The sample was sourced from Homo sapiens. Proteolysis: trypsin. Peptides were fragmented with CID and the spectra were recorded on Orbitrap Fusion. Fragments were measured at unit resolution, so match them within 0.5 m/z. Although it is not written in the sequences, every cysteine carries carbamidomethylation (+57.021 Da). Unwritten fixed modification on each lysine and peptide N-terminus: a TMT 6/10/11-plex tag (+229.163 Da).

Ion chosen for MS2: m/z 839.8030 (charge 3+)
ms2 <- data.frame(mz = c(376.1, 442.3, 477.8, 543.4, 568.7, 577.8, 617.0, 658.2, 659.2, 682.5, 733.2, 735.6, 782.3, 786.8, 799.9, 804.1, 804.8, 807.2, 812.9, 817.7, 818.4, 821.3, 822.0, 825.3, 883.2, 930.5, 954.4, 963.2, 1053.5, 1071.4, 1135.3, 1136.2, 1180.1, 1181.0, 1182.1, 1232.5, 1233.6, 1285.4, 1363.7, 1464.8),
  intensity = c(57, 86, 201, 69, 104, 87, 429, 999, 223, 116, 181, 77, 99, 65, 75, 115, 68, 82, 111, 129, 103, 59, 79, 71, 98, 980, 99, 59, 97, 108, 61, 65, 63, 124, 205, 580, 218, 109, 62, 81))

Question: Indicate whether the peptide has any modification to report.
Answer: No, nothing to report.

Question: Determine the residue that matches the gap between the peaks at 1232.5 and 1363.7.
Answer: Peak-to-peak difference 131.2; matches methionine (M), residue mass 131.0.

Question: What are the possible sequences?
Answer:
  QNADPQAVTMPATETKK	high

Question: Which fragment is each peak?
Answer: 658.2 is b4, 930.5 is y13++, 1232.5 is y7, 617.0 is y7++, 659.2 is b4 isotope, 1233.6 is y7 isotope, 477.8 is b7++, 733.2 is y2, 817.7 is y11++, 1285.4 is b10, 1071.4 is b16++ or y16-H2O++, 568.7 is b9-H2O++ or y6++, 954.4 is b7, 782.3 is y10++, 883.2 is b6, 1053.5 is b8, 577.8 is b9++, 1464.8 is y9, 1136.2 is b9-H2O, 1363.7 is y8, 1135.3 is y6, 963.2 is y4, 376.1 is y1

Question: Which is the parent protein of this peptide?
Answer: Melanoma-associated antigen D2 (MAGED2, Q9UNF1), residues 109 to 125.

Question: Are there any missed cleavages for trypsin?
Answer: 1: after K16.